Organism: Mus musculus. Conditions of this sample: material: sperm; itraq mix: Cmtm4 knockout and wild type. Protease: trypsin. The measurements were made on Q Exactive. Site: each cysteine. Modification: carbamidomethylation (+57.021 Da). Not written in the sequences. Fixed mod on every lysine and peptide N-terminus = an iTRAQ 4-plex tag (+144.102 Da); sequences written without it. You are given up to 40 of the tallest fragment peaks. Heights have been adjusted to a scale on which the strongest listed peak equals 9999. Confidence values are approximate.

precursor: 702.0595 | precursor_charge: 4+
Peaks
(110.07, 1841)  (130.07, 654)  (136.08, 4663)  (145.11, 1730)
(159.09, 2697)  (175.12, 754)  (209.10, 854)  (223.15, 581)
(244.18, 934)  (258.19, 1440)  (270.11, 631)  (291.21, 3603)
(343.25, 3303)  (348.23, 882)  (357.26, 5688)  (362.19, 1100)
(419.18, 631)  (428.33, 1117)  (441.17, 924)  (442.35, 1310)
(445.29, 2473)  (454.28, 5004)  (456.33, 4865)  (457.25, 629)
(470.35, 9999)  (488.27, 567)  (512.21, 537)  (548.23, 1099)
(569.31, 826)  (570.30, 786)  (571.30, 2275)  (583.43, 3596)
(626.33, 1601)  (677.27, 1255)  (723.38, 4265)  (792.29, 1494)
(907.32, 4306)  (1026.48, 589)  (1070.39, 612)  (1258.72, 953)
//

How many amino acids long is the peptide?
It contains 21 residues.

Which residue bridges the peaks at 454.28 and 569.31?
The spacing of 115.03 matches aspartate (D), whose residue mass is 115.03.

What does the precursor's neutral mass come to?
Using (m/z − 1.00728) × 4, the mass is 2804.209 Da.

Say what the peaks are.
m/z 291.21: y1
m/z 454.28: y2
m/z 569.31: y3
m/z 626.33: y4
m/z 723.38: y5
m/z 362.19: y5^2
m/z 1026.48: y8
m/z 419.18: b2
m/z 548.23: b3
m/z 677.27: b4
m/z 792.29: b5
m/z 907.32: b6
m/z 1070.39: b7
m/z 209.10: AH internal
m/z 270.11: DPG internal
m/z 441.17: HSTD internal
m/z 110.07: immonium H
m/z 136.08: immonium Y
m/z 159.09: immonium W
m/z 145.11: cleaved tag

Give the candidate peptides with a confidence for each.
NCEEDDYTTWLAHSTDPGDYK
Conf.: high